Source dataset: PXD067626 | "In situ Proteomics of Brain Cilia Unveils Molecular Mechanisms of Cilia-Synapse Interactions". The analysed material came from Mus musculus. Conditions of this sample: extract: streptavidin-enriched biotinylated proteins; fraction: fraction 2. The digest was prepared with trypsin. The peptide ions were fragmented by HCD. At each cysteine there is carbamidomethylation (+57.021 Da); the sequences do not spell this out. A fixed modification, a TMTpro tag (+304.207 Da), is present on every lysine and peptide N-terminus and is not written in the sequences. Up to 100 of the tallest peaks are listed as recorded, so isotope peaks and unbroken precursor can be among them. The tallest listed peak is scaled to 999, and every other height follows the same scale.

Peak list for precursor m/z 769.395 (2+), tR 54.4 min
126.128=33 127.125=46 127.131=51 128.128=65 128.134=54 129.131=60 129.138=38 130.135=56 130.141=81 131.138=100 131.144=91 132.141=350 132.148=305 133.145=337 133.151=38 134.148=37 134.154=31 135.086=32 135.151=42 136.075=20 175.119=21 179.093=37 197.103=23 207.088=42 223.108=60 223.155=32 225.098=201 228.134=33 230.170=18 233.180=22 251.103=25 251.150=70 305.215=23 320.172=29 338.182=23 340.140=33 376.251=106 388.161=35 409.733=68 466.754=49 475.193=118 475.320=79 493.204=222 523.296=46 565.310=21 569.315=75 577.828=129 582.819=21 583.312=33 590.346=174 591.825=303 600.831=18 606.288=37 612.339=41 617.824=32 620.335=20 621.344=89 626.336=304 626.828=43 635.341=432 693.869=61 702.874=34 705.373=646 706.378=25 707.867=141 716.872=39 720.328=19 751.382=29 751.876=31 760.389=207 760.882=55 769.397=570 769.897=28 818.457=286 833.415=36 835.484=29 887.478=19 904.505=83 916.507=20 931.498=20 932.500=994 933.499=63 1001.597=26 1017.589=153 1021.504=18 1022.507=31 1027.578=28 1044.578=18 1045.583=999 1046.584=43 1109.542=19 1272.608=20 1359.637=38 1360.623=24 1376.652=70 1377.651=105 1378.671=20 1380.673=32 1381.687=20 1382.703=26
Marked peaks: 1045.583 b7 | 932.500 b6 | 705.373 b4 | 769.397 prec++ | 635.341 b9++ | 132.141 tag reporter | 133.145 tag reporter | 132.148 tag reporter | 626.336 b9-H2O++ | 591.825 b8++ | 818.457 b5 | 493.204 y4 | 760.389 prec-H2O++ | 225.098 int. HS | 590.346 b3 | 1017.589 a7 | 707.867 b10-H2O++ | 475.193 y4-H2O | 376.251 b1 | 131.138 tag reporter | 131.144 tag reporter | 904.505 a6 | 130.141 tag reporter | 475.320 b2 | 251.150 int. LH | 128.128 tag reporter | 933.499 b6 isotope | 129.131 tag reporter | 130.135 tag reporter | 128.134 tag reporter | 127.131 tag reporter | 127.125 tag reporter | 626.828 b9-NH3++ | 1046.584 b7 isotope | 135.151 tag reporter | 207.088 int. HS-H2O | 716.872 b10++ | 133.151 tag reporter | 129.138 tag reporter | 134.148 tag reporter | 606.288 y5 | 833.415 y7 | 388.161 int. HSY | 126.128 tag reporter | 228.134 int. LN | 583.312 b8-NH3++ | 223.155 int. LH-CO | 134.154 tag reporter | 320.172 int. LHS-H2O | 1027.578 b7-H2O | 769.897 prec++ isotope | 706.378 b4 isotope | 251.103 y2-H2O | 305.215 intact tag | 197.103 int. HS-CO | 338.182 int. LHS | 582.819 b8-H2O++ | 136.075 immonium Y | 720.328 y6
Best hit: AVDDLNLHSYS, probability 99%
PTMs: only the fixed ones
Explained intensity: 85%
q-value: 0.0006
From protein: Cytoplasmic dynein 1 heavy chain 1 (Dync1h1, Q9JHU4)
Location: 882-892
Protein's organism: Mus musculus
Termini: one end was not made by the enzyme
Residues whose order the peaks leave open: none